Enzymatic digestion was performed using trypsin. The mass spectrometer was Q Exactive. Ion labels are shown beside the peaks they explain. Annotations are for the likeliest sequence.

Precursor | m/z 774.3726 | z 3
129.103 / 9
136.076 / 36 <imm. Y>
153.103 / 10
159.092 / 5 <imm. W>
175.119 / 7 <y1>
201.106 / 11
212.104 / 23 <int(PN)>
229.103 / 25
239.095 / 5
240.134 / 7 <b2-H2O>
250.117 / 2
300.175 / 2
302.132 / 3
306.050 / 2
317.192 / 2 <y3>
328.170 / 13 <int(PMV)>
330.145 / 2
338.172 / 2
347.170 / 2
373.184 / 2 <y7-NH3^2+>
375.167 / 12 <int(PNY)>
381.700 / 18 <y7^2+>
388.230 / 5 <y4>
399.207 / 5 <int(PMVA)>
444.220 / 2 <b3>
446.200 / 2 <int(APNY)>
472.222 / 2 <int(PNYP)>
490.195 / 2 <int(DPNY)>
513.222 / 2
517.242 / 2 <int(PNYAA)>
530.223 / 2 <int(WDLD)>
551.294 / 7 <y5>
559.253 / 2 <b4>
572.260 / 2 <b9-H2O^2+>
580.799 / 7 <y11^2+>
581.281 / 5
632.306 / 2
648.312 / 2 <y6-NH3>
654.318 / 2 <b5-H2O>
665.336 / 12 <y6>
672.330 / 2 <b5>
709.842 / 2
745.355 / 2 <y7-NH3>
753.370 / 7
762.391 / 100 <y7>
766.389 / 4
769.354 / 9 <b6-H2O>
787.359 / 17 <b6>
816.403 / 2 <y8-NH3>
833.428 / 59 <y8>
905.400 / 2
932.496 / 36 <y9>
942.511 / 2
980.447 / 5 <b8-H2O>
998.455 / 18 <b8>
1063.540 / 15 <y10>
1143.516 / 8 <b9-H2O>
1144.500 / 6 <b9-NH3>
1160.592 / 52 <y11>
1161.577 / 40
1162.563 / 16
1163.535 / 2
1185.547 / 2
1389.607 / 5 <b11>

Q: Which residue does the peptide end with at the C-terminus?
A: Arginine, R.

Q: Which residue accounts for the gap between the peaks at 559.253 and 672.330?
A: The step is 113.077; leucine or isoleucine (L/I) has residue mass 113.084 and matches it.

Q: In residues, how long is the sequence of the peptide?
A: 20 residues.

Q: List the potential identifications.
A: EKWDLDPNYPMVAPNYAAAR, secure, 99%

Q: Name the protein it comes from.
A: Transcriptional regulator (BruAb1_0591, Q57EG5), residues 107 to 126.

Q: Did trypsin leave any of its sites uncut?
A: 1 found, after K2.